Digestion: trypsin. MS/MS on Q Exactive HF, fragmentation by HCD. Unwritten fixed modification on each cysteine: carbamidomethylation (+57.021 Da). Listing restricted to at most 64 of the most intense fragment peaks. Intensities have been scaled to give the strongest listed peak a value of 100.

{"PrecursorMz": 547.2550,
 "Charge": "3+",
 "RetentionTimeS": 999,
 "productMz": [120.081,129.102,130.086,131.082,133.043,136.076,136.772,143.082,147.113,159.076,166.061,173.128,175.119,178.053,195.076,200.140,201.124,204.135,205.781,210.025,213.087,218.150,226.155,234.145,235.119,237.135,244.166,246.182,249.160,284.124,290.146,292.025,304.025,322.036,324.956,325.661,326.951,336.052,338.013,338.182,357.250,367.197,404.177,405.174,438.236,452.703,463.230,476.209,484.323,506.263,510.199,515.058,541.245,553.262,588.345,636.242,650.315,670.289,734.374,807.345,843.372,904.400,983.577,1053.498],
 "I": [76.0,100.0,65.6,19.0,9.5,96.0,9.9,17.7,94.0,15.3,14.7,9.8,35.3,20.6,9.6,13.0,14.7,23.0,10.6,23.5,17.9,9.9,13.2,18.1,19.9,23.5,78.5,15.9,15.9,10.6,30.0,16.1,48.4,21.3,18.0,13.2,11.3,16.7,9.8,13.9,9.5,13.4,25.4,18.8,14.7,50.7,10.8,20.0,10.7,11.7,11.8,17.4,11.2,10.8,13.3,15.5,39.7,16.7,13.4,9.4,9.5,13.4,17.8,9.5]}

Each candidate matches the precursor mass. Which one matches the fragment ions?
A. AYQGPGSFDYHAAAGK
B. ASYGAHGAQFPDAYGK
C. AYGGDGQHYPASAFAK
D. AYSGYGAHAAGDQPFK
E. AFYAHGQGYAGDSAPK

ASYGAHGAQFPDAYGK, candidate B. Count of matched b and y ions: 2 for A, 10 for B, 2 for C, 4 for D and 2 for E.

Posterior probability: 99%
Matched peaks:
147.113 → y1
204.135 → y2
367.197 → y3
438.236 → y4
553.262 → y5
650.315 → y6
325.661 → y6++
1053.498 → y10
159.076 → b2
843.372 → b9
129.102 → y1-H2O
130.086 → y1-NH3
131.082 → a2
284.124 → PDA internal
120.081 → Imm-F
136.076 → Imm-Y